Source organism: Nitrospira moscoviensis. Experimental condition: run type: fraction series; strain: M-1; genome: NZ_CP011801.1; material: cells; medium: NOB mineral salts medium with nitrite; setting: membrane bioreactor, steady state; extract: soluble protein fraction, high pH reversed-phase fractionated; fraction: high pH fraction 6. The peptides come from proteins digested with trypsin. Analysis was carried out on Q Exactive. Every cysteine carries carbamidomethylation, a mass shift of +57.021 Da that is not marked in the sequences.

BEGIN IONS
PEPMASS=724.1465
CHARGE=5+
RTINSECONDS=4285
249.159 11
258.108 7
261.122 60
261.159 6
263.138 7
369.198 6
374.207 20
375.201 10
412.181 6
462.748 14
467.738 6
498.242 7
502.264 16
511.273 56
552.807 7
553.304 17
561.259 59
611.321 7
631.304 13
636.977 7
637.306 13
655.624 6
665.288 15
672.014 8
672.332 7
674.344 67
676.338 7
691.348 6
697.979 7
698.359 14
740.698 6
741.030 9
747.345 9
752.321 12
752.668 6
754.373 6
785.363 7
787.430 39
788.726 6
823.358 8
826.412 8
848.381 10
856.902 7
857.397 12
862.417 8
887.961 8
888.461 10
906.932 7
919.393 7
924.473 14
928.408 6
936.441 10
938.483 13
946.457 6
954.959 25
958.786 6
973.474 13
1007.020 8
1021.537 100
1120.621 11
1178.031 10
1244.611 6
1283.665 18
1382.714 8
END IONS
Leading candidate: LEPYLQECGYSTYHTGPTHVYVPHLIGEEAR
Probability correct: 0.90
Mods: only the fixed ones
Monoisotopic mass: 3615.7093 Da
Explained intensity: 60%
Bond coverage: 12 of 30
Protein match: Putative SAM-dependent methyltransferase (NITMOv2_3497, A0A0K2GGA7)
Observed mass: 3615.696 Da
Residues whose order the peaks leave open: L1-Y10, S11-Y13, G16-V20, G27-E28, E29-R31
Assignments: [(1021.537, "y9"), (674.344, "y6"), (261.122, "internal PY"), (561.259, "y5"), (511.273, "y9^2"), (787.430, "y7"), (374.207, "y10^3"), (1283.665, "y11"), (502.264, "y9-H2O^2"), (462.748, "y8^2"), (924.473, "y8"), (938.483, "y17^2"), (631.304, "internal PYLQE"), (1120.621, "y10"), (888.461, "y16^2 M+1"), (375.201, "y3"), (1007.020, "y18^2"), (887.961, "y16^2"), (263.138, "internal VY"), (258.108, "internal QE"), (788.726, "y21^3")]
Probable co-eluting peptide: IFPVDSEHSAIFQSLEGHR, charge 3, m/z 723.69; its peaks: b2 261.159, y3 369.198, y4 498.242, y5 611.321, y6 698.359, y7 826.412